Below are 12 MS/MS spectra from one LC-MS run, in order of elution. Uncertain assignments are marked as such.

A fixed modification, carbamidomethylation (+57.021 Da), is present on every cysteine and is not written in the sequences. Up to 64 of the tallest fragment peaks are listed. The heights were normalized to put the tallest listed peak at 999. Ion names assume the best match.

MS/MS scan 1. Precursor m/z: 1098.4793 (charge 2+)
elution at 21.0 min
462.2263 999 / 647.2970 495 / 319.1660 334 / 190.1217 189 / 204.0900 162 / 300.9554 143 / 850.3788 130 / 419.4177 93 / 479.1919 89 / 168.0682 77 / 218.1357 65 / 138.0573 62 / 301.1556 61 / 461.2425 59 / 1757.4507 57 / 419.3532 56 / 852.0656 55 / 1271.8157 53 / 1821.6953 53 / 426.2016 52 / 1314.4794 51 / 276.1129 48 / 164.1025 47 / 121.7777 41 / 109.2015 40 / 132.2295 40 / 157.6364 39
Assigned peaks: no assignments
Best match: no confident match
Measured neutral mass: 2194.944 Da

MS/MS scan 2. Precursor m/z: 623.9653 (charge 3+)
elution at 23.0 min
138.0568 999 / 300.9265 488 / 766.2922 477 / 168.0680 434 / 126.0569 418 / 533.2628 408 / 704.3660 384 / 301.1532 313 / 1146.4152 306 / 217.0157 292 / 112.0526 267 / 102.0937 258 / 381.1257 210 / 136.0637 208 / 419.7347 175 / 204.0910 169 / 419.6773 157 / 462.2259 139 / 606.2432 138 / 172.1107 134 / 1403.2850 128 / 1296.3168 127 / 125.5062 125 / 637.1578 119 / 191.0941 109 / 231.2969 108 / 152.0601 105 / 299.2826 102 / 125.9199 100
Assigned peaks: no assignments
Best match: no reliable match
Measured neutral mass: 1868.874 Da

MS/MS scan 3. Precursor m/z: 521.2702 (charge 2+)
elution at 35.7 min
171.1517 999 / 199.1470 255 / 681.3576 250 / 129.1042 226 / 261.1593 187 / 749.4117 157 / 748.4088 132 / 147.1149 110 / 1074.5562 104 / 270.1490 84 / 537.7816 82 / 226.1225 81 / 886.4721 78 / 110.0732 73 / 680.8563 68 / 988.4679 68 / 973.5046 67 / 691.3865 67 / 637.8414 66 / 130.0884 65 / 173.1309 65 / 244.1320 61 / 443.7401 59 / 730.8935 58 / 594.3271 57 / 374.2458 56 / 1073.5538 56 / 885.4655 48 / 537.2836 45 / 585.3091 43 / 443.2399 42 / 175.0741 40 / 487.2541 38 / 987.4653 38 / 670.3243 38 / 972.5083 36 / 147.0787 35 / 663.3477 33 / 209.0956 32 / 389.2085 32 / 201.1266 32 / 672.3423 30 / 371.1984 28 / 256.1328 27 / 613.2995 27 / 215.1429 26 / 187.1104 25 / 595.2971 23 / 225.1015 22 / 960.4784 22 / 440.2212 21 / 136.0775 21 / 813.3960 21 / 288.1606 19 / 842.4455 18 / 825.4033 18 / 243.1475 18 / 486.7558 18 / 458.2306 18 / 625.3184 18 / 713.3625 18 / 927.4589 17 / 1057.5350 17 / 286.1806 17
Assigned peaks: no assignments
Best match: unidentified
Measured neutral mass: 1040.526 Da

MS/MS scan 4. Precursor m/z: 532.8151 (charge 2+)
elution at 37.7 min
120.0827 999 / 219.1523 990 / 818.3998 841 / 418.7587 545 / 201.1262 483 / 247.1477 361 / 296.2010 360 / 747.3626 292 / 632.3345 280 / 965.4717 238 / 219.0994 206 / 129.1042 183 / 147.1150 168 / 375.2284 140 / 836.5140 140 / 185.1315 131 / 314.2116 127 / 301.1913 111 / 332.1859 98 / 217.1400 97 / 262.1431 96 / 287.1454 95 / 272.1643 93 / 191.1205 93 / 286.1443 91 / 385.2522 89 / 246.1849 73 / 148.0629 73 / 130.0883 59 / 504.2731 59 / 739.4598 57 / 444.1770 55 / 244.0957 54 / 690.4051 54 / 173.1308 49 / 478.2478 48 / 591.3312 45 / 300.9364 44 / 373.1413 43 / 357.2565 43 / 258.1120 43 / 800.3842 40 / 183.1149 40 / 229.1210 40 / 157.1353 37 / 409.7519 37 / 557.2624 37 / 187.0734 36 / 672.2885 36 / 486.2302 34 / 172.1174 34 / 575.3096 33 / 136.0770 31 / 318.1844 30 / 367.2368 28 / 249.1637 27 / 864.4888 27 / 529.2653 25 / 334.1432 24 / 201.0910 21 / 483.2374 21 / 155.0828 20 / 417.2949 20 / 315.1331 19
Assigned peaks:
ion	m/z
y1+	147.12
y2+	246.18
y7+	739.46
y8+	836.51
y8++	418.76
b2+	229.12
y1-H2O+	129.10
y1-NH3+	130.09
y8-H2O++	409.75
a2+	201.13
Best match: DLPGSHVIVK, about even
Measured neutral mass: 1063.616 Da
Probably mixed in: VFADGAELDK (2+), giving b2+ 247.15, y2+ 262.14, b3+ 318.18, y3+ 375.23, y4+ 504.27, y5+ 575.31, y6+ 632.33, y7+ 747.36, y8+ 818.40, y9+ 965.47

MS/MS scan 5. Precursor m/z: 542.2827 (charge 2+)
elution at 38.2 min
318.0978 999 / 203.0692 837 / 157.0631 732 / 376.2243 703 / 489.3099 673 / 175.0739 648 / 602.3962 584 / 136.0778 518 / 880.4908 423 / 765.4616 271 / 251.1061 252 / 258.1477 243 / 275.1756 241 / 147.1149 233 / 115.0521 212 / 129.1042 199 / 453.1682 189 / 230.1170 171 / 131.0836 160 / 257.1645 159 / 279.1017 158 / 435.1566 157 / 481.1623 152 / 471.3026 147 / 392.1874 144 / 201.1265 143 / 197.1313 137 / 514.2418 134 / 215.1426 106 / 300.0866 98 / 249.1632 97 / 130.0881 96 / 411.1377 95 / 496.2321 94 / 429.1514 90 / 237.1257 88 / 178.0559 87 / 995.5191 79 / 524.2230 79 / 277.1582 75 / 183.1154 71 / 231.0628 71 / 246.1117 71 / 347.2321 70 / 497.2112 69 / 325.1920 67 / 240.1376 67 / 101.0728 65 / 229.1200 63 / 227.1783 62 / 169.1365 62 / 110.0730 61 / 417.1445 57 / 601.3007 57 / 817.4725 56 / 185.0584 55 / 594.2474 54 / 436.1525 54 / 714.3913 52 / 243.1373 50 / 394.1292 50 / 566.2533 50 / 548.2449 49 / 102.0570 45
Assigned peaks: no assignments
Best match: unidentified
Measured neutral mass: 1082.551 Da

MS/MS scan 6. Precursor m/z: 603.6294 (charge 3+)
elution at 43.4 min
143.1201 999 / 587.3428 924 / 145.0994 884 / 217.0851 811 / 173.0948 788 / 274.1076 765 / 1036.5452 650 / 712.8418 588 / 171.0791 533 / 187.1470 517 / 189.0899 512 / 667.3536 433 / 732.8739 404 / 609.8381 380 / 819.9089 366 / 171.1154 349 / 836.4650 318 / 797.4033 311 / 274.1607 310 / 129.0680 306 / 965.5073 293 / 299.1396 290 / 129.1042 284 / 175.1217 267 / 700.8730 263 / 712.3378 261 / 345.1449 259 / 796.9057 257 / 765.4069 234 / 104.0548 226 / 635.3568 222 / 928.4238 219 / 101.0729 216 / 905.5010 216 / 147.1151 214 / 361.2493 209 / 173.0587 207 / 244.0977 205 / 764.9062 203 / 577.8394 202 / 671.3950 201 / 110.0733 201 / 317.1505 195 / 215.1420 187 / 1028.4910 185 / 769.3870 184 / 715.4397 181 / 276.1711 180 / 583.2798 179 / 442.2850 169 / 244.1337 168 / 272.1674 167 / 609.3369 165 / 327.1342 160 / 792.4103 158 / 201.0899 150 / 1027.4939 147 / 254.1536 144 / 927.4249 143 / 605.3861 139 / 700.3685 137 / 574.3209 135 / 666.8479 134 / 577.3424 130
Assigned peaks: no assignments
Best match: none found
Measured neutral mass: 1807.866 Da

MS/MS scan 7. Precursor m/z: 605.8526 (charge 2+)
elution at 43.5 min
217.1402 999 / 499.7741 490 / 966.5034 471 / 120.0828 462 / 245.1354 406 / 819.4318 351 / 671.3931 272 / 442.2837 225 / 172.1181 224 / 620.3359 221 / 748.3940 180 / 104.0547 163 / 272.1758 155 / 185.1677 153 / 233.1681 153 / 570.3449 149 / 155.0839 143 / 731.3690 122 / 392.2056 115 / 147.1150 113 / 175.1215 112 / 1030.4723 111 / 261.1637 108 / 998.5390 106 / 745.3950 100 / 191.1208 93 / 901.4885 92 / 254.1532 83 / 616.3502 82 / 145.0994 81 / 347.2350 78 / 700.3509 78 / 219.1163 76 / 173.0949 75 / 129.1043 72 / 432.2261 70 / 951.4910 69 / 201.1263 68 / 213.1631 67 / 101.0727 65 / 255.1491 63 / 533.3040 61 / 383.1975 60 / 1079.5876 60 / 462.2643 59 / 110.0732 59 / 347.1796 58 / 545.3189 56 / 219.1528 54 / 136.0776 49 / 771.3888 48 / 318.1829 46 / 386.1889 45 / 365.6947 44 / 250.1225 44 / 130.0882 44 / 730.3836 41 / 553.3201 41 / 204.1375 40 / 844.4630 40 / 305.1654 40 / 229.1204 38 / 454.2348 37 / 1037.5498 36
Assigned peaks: no assignments
Best match: no confident match
Measured neutral mass: 1209.691 Da

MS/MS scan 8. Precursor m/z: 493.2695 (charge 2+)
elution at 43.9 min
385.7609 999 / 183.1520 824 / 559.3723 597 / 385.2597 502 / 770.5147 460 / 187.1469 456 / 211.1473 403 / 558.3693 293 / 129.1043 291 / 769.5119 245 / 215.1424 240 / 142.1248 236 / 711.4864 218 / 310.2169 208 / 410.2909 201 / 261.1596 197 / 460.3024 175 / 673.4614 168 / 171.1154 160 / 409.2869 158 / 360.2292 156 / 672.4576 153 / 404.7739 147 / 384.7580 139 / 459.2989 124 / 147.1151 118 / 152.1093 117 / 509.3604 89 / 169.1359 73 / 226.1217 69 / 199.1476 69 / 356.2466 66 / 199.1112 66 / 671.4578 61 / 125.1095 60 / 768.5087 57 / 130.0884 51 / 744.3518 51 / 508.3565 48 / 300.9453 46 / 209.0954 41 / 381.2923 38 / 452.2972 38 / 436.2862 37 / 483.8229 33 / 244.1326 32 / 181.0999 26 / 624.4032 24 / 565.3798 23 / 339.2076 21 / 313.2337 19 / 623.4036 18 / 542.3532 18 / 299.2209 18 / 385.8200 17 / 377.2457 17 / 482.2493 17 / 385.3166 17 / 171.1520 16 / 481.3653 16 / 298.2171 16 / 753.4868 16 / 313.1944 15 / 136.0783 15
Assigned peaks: no assignments
Best match: unidentified
Measured neutral mass: 984.524 Da

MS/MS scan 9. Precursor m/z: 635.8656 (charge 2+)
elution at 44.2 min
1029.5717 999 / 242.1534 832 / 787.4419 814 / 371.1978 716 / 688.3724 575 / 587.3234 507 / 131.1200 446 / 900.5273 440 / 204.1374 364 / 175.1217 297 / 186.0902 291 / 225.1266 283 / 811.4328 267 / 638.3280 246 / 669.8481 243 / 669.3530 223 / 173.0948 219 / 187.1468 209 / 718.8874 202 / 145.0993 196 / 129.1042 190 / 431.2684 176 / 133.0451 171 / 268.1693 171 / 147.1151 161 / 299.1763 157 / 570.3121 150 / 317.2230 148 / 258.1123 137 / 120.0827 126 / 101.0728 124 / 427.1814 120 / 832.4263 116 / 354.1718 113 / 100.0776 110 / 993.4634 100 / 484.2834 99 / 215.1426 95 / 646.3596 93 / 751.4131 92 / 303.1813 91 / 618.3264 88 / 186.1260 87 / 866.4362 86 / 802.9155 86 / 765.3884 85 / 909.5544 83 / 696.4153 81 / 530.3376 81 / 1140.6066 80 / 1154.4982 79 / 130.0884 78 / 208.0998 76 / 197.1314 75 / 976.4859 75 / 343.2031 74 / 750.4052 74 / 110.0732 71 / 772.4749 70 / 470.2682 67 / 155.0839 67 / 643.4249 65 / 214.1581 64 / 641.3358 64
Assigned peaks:
ion	m/z
y1+	175.12
y5+	587.32
y6+	688.37
y7+	787.44
y8+	900.53
y9+	1029.57
b2+	242.15
b3+	371.20
b4+	484.28
y10-NH3+	1140.61
y10-H2O++	570.31
b2-NH3+	225.13
b3-NH3+	354.17
a2+	214.16
a3+	343.20
internal QE	258.11
internal QEIV	470.27
Imm-Q	101.07
Best match: LQEIVTPSIDR, highly likely
Chemical formula: C55H95N15O19 | Theoretical neutral mass: 1269.6929 Da | Share of listed intensity explained: 50% | Cleavages seen: 6 of 10 | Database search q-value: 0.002 | Measured neutral mass: 1269.717 Da
Probably mixed in: ATIGQVGNEQHELVNIGK (3+), giving y1+ 147.12, b2+ 173.09, y2+ 204.14, y3+ 317.22, y4+ 431.27, y5+ 530.34, y6+ 643.42

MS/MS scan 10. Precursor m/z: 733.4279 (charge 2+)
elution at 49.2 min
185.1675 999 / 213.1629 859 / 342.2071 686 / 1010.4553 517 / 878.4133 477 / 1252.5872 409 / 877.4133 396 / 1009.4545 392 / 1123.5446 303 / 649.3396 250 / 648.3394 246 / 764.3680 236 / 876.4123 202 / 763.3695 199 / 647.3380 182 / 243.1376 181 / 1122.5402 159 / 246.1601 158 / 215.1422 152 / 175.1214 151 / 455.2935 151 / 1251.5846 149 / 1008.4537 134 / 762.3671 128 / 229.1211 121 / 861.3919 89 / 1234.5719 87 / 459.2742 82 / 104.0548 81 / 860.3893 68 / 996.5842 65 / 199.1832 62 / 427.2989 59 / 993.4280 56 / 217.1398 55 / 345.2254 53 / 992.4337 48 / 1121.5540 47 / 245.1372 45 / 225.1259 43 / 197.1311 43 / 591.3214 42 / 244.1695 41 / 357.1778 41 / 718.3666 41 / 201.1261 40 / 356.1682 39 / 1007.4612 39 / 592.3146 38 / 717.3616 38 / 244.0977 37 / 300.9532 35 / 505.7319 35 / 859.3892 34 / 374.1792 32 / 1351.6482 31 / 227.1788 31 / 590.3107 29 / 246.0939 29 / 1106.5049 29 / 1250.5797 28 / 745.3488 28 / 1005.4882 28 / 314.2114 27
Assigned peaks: no assignments
Best match: unassigned
Measured neutral mass: 1464.841 Da

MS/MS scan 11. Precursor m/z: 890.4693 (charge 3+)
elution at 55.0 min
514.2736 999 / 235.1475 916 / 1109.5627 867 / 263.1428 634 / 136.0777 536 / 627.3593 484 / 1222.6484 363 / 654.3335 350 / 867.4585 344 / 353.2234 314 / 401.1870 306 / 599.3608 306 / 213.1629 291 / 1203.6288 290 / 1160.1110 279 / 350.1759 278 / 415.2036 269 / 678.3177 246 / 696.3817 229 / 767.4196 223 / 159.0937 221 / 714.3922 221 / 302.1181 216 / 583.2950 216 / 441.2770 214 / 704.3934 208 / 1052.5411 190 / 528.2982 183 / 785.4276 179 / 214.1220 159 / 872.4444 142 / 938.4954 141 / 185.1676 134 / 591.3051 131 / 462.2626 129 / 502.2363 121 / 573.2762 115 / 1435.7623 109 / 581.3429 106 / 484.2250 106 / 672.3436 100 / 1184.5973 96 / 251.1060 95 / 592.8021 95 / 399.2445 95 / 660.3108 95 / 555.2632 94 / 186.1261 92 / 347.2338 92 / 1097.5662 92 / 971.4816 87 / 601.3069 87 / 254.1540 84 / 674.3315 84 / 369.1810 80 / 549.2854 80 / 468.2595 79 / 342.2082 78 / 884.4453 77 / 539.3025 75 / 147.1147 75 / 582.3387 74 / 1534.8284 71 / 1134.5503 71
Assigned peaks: no assignments
Best match: unknown
Measured neutral mass: 2668.386 Da

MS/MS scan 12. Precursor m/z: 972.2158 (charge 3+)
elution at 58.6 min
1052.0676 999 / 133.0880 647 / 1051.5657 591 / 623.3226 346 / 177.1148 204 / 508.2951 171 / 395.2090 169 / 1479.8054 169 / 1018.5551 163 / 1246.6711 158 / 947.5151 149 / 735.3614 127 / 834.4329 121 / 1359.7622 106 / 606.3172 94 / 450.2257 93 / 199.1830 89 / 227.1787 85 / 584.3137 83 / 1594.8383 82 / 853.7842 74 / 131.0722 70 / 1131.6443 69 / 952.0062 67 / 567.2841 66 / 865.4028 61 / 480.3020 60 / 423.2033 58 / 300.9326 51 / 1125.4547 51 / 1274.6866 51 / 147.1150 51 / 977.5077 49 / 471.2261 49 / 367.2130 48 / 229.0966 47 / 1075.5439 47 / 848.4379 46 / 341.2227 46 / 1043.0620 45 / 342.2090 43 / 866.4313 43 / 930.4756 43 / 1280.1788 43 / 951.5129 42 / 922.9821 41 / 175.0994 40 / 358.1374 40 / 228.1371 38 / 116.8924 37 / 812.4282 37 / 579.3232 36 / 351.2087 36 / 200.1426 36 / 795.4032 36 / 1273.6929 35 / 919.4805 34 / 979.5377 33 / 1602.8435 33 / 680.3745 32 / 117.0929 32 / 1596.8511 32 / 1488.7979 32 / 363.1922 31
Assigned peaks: no assignments
Best match: none found
Measured neutral mass: 2913.626 Da

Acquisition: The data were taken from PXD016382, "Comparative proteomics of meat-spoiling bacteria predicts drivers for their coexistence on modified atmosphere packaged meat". Sample details: material: bacterial cells; medium: meat simulation medium; time: exponential growth phase. Enzymatic digestion was performed using trypsin. Fragment spectra were generated by HCD and measured on Q Exactive HF-X.